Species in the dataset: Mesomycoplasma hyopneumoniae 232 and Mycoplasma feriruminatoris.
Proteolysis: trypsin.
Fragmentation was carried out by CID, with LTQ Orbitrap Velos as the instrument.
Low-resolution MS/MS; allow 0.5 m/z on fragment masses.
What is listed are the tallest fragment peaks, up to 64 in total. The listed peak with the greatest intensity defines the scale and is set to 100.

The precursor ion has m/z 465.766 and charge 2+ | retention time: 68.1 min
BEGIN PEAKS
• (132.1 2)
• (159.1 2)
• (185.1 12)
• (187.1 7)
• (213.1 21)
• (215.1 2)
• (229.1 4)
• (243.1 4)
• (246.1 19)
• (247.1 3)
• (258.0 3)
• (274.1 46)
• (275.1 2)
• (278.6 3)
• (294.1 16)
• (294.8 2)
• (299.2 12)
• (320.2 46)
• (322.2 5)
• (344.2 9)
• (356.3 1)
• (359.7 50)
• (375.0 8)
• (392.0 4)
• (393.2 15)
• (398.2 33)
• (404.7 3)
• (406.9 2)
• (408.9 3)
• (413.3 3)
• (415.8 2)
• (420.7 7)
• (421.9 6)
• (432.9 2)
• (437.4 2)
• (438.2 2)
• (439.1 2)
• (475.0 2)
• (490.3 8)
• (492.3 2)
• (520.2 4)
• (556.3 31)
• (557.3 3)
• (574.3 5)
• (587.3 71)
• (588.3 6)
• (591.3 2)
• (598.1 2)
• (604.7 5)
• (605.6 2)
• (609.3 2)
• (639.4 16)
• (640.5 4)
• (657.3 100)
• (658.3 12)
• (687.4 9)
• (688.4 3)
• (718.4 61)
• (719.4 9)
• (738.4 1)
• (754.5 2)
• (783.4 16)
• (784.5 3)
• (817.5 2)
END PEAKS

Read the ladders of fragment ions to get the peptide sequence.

Converting the precursor at m/z 465.766 (2+) to neutral mass gives 929.517 Da.

y fragments, read from the C-terminus, starting with one water and one proton (19.018):
y2 322.2: +303.2 = a gap that could be F + R, or M(+15.99) + R
y3 393.2: +71.0 = A
y4 490.3: +97.1 = P
y5 587.3: +97.0 = P
y6 718.4: +131.1 = M
y7 817.5: +99.1 = V
MH+ exceeds the last y ion by 113.0, corresponding to L/I

The b ladder begins at 1.007 (a proton) and is read from the N-terminus:
b2 213.1: +212.1 = a gap that could be D + P, or L/I + V
b3 344.2: +131.1 = M
b(n) 609.3: +265.1 = a gap that could be H + K/Q
Difference between MH+ less water and the last b ion: 303.2 = a gap that could be F + R, or M(+15.99) + R

From these steps alone: LVMPPA(303.2 Da). Each L may be isoleucine.

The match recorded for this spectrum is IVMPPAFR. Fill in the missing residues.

FR accounts for the 303.2 gap (calc. 303.170).
Calculated mass 929.516 Da; observed 929.517 Da.

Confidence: 99%
Identified fragments: 185.1 a2; 213.1 b2; 246.1 y4++; 294.1 y5++; 322.2 y2; 344.2 b3; 359.7 y6++; 393.2 y3; 490.3 y4; 520.2 b5-H2O; 587.3 y5; 588.3 y5 isotope; 609.3 b6; 718.4 y6; 719.4 y6 isotope; 817.5 y7